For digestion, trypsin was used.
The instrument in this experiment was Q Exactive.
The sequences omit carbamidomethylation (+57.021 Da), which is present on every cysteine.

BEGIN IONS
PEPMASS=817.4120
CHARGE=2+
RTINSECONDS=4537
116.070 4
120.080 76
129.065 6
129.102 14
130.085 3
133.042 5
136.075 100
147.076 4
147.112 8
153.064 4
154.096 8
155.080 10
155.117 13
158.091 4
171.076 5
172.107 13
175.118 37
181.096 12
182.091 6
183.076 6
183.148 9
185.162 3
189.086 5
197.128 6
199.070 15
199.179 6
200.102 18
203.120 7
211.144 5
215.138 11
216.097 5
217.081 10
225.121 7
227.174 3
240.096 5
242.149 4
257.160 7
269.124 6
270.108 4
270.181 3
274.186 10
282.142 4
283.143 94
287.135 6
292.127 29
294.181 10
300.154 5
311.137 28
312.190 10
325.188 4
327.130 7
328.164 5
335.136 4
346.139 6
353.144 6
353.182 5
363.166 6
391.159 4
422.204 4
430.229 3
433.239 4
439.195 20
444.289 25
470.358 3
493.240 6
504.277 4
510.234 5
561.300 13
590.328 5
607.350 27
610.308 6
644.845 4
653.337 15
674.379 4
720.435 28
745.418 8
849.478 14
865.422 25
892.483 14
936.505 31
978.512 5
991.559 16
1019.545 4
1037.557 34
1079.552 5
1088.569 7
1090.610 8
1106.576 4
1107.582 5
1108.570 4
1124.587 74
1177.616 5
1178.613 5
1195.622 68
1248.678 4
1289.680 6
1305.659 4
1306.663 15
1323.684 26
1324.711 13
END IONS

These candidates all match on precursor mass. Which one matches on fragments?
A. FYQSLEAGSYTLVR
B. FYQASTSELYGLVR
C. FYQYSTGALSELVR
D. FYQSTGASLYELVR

Option B. Matched b and y ions stand at 6 for A, 14 for B, 6 for C and 7 for D.

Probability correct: 0.99
Assigned peaks: 120.08 = immonium F, 136.08 = immonium Y, 158.09 = y1-NH3, 171.08 = int ST-H2O, 172.11 = int QA-CO, 175.12 = y1, 189.09 = int ST, 199.07 = int SE-H2O, 200.10 = int QA, 217.08 = int SE, 257.16 = y2-NH3, 269.12 = int QAS-H2O, 270.18 = int GLV, 274.19 = y2, 283.14 = a2, 287.14 = int QAS, 292.13 = int YQ, 311.14 = b2, 363.17 = int YQA, 433.24 = int YGLV, 439.20 = b3, 444.29 = y4, 510.23 = b4, 590.33 = y5-NH3, 607.35 = y5, 653.34 = y12-H2O^2, 720.44 = y6, 849.48 = y7, 936.51 = y8, 1019.55 = y9-H2O, 1037.56 = y9, 1106.58 = y10-H2O, 1107.58 = y10-H2O iso1, 1124.59 = y10, 1177.62 = y11-H2O, 1178.61 = y11-H2O iso1, 1195.62 = y11, 1306.66 = y12-NH3, 1323.68 = y12